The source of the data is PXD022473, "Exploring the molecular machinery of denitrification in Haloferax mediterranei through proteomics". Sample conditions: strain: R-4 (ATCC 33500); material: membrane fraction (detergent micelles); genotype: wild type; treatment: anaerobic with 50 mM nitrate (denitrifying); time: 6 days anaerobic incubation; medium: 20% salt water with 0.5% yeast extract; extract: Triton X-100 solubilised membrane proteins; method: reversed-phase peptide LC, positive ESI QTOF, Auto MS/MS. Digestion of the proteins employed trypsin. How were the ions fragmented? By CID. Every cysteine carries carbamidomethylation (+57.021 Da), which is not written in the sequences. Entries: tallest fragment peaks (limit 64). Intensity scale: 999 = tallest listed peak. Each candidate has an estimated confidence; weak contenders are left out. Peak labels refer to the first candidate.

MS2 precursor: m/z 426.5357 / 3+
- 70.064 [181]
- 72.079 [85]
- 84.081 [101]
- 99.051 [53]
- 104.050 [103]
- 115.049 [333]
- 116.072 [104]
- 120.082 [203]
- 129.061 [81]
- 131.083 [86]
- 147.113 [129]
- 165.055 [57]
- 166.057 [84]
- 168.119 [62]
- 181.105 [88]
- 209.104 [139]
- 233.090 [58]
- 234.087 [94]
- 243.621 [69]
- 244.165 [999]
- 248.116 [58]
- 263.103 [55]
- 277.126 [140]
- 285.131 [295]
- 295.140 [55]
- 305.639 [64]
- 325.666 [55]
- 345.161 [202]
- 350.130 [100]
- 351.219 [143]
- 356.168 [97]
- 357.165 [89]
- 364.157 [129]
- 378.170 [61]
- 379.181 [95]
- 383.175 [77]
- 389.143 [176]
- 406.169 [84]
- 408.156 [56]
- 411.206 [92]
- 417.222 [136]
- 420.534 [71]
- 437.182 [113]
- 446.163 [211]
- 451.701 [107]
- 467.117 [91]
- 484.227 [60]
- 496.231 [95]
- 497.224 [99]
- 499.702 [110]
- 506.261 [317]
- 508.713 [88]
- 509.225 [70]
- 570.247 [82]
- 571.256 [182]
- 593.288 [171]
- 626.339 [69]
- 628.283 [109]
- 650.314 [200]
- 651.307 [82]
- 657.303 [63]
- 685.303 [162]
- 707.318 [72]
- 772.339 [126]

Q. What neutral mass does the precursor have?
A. The expression (m/z − 1.00728) × 3 evaluates to 1276.585 Da.

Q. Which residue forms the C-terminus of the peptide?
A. K (lysine).

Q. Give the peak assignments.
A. 70.064 (Imm-P) | 84.081 (Imm-K-NH3) | 115.049 (int(GG)) | 120.082 (Imm-F) | 147.113 (y1) | 209.104 (int(HA)) | 244.165 (y2) | 263.103 (int(FD)) | 277.126 (b6-H2O^2+) | 285.131 (b2) | 305.639 (b7-H2O^2+) | 325.666 (y6^2+) | 345.161 (y7-H2O^2+) | 356.168 (b3) | 420.534 (precursor-H2O^3+) | 496.231 (b5-H2O) | 506.261 (y4) | 508.713 (b11-H2O^2+) | 571.256 (b6) | 593.288 (y5) | 628.283 (b7) | 650.314 (y6) | 685.303 (b8) | 772.339 (b9)

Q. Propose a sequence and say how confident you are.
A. FHASAGGGSFDPK
Conf.: 99%

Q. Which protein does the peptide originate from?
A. Uncharacterized protein (HFX_1679, I3R575), residues 138 to 150; number of other genes with the same peptide: 1.

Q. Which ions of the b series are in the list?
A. b2, b3, b6, b7, b8 and b9.